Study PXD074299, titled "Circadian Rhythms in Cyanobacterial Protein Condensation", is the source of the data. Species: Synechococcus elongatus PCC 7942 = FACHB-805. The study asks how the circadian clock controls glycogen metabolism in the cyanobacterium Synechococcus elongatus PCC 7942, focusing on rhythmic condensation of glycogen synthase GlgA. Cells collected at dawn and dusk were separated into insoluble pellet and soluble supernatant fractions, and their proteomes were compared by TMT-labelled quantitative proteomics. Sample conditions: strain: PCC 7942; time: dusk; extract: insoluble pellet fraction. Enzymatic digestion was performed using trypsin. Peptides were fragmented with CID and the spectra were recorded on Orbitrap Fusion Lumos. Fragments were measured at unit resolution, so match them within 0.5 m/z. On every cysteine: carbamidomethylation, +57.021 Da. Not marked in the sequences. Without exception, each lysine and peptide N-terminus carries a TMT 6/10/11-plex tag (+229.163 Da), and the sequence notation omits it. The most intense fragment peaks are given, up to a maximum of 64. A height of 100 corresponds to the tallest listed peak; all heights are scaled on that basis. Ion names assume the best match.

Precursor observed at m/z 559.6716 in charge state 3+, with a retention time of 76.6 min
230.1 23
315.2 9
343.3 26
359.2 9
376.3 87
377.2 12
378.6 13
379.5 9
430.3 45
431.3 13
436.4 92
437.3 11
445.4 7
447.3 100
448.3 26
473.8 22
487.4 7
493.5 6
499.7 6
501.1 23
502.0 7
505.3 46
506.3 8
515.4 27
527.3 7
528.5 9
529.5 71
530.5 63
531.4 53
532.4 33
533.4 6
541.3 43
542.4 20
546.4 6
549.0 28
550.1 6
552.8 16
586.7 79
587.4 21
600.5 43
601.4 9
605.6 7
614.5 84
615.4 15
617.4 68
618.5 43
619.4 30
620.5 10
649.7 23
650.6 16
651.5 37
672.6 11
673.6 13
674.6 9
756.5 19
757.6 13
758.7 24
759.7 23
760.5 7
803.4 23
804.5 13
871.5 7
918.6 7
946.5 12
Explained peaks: y1 = 376.3 | y2 = 505.3 | y6++ = 430.3 | b6++ = 445.4 | b7 = 946.5 | b7++ = 473.8 | b9++ = 586.7 | y2-H2O = 487.4 | b6-H2O = 871.5 | b6-H2O++ = 436.4 | y1-NH3 or b4++ = 359.2 | y2 M+1 = 506.3
Top candidate: M(ox)VQLTAGLLEK [99%]
PTMs: oxidation on M1
Calculated monoisotopic mass: 1675.9948 Da
Intensity explained: 25%
Bonds covered: 5 of 10
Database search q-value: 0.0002
Neutral mass: 1675.993 Da